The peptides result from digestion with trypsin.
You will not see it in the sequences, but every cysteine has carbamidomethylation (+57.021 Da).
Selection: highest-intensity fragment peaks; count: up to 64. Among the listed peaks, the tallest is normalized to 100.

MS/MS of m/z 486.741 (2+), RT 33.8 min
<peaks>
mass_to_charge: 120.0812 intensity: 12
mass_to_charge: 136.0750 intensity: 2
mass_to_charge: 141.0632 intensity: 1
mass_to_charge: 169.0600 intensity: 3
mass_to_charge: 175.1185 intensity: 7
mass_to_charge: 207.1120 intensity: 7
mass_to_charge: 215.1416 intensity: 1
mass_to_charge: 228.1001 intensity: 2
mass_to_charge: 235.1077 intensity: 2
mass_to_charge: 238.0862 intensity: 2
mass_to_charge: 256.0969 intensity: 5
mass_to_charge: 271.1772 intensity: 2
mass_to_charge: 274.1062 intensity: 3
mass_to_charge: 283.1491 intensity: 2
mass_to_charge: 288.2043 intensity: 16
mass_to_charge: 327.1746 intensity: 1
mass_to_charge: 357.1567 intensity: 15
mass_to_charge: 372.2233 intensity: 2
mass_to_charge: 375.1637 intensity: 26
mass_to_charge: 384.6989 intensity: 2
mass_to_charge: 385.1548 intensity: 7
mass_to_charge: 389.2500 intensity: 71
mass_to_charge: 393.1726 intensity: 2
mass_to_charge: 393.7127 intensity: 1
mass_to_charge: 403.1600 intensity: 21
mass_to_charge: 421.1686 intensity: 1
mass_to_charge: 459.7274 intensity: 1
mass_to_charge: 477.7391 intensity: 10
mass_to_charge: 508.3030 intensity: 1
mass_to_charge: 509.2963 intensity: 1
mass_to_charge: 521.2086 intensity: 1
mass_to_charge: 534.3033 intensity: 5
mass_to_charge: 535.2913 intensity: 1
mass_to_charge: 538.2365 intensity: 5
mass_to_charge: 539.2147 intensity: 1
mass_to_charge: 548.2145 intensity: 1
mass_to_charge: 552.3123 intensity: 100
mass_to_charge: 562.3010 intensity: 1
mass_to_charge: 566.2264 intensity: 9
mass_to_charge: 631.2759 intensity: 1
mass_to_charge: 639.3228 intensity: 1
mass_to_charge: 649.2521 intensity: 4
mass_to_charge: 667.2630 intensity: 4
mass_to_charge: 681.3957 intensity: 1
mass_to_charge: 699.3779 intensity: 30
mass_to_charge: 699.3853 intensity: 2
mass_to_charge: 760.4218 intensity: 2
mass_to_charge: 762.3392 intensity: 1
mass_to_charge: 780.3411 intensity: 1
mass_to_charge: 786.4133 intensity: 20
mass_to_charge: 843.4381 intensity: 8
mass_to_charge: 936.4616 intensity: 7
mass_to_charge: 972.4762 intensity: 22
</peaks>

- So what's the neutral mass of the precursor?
  A neutral mass of 971.467 Da follows from (m/z − 1.00728) × 2.

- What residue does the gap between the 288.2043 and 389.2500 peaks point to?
  The interval measures 101.0457 and matches threonine (T), residue mass 101.0477.

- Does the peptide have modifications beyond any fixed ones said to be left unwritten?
  Modifications to report: none.

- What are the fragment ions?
  175.1185 y1, 288.2043 y2, 389.2500 y3, 552.3123 y4, 699.3853 y5, 786.4133 y6, 393.7127 y6^2, 843.4381 y7, 274.1062 b3, 421.1686 b4, 271.1772 y2-NH3, 372.2233 y3-NH3, 534.3033 y4-H2O, 535.2913 y4-NH3, 384.6989 y6-H2O^2, 169.0600 b2-H2O, 256.0969 b3-H2O, 403.1600 b4-H2O, 566.2264 b5-H2O, 667.2630 b6-H2O, 780.3411 b7-H2O, 393.1726 a4, 477.7391 precursor-H2O^2, 972.4762 precursor, 207.1120 int. SF-CO, 215.1416 int. TL, 235.1077 int. SF, 120.0812 immonium F, 136.0750 immonium Y

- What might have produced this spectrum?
  EGSFYTLR
Match confidence: 0.99

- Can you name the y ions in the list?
  y1, y2, y3, y4, y5, y6 and y7.

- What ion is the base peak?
  The ion y4 gives the peak at m/z 552.3123; it corresponds to the last 4 residues (YTLR), charge 1+.

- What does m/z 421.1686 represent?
  Peak at m/z 421.1686, assigned b4: the first 4 residues (EGSF), charge 1+.